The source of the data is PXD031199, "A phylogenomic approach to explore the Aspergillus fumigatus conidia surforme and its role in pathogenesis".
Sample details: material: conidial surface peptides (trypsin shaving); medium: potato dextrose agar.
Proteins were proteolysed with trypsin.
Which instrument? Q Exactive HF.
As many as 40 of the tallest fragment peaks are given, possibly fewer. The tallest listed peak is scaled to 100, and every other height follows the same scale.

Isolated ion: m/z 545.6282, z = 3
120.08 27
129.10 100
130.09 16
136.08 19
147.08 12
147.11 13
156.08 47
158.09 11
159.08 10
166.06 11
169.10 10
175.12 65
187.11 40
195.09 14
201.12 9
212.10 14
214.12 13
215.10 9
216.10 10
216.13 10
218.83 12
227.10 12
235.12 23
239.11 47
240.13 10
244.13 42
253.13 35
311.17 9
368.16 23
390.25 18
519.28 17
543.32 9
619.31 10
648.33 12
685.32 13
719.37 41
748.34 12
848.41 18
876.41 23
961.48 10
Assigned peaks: y1 +R 175.12, y3 +SK 390.25, y4 +E 519.28, y5 +E 648.33, y6 +A 719.37, y7 +E 848.41, y8 +L 961.48, b2^2 +KK 129.10, y1-17 158.09
First choice: KKTTSQLEAEESKR - confident
PTMs: none
Explained intensity: 34%
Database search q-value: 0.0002
Stretches of unproven order: T3-Q6, S12-K13